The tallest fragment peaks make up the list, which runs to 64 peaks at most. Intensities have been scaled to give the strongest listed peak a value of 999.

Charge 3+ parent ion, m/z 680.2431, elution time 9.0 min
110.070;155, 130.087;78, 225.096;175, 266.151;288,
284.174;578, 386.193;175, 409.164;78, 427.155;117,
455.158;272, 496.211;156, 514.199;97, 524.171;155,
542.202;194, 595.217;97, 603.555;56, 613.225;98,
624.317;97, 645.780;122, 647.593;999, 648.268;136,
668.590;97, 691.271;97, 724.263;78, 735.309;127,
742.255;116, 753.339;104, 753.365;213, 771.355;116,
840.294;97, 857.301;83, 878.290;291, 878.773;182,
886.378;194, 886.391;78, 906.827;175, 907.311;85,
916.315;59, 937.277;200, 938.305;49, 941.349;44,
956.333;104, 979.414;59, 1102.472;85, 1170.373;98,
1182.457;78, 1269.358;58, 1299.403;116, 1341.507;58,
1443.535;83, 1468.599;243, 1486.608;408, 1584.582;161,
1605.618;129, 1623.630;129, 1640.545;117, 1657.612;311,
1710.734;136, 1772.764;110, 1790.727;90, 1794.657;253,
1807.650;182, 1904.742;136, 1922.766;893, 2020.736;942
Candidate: DDSHSAEDS(ph)EDEKDDHK
Confidence in the match: 75%
Other contenders: DDSHS(ph)AEDSEDEKDDHK, 25%
Explained peaks (first sequence): imm H 110.070, y1-NH3 130.087, y2 284.174, y6^2+ 386.193, b4 455.158, y4-H2O 496.211, b5-H2O 524.171, b6-H2O 595.217, b6 613.225, y5-H2O 624.317, prec-H3PO4^3+ 647.593, b7-H2O 724.263, b7 742.255, y6-H2O 753.365, y6 771.355, b8 857.301, b15^2+ 878.290, y7 886.391, b16-NH3^2+ 938.305, b11-H3PO4 1170.373, y9 1182.457, b12-H3PO4 1299.403, y13-H3PO4 1486.608, y13 1584.582, y14-H3PO4 1623.630, b14 1640.545, b15-H3PO4 1657.612, b16-H3PO4 1794.657

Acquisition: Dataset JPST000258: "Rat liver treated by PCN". Sample origin: Rattus rattus. Liver subcellular fractionation (homogenate supernatant, membrane, cytosol); phosphopeptide enrichment; SWATH and data-dependent acquisition on a TripleTOF 5600. Conditions of this sample: material: liver. The proteins had been digested by trypsin. Source instrument: TripleTOF 5600.